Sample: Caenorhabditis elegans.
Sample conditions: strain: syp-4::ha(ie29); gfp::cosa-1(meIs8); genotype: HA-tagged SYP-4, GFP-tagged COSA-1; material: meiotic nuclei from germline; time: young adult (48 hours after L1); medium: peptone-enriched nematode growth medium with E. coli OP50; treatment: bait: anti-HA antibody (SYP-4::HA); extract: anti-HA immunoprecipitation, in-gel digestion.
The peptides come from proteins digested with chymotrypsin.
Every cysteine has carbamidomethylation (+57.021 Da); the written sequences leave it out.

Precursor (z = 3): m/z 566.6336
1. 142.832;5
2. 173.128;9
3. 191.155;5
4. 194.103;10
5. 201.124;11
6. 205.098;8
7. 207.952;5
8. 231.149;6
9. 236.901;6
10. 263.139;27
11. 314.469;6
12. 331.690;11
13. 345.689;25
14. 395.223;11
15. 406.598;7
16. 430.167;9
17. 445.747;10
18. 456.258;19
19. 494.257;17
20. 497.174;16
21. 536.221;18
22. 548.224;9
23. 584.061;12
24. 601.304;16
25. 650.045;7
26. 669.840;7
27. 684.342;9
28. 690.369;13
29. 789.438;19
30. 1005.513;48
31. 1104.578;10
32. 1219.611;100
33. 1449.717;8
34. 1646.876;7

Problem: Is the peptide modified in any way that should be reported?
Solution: No modification to report.

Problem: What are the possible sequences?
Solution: ERGLPHVTDVDFTVL
Confidence: 99%

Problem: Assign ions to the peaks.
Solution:
| m/z | ion |
|---|---|
| 173.128 | internal-VT-CO |
| 201.124 | internal-VT |
| 345.689 | b(6) 2+ |
| 395.223 | b(7) 2+ |
| 445.747 | b(8) 2+ |
| 456.258 | b(4) |
| 494.257 | b(9)-H2O 2+ |
| 601.304 | b(11)-H2O 2+ |
| 690.369 | b(6) |
| 789.438 | b(7) |
| 1005.513 | b(9) |
| 1104.578 | b(10) |
| 1219.611 | b(11) |
| 1449.717 | b(13)-H2O |

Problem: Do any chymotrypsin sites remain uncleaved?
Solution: Missed sites: 1, after F12.

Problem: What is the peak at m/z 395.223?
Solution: The ion at m/z 395.223 is b(7) 2+, corresponding to the first 7 residues (ERGLPHV), charge 2+.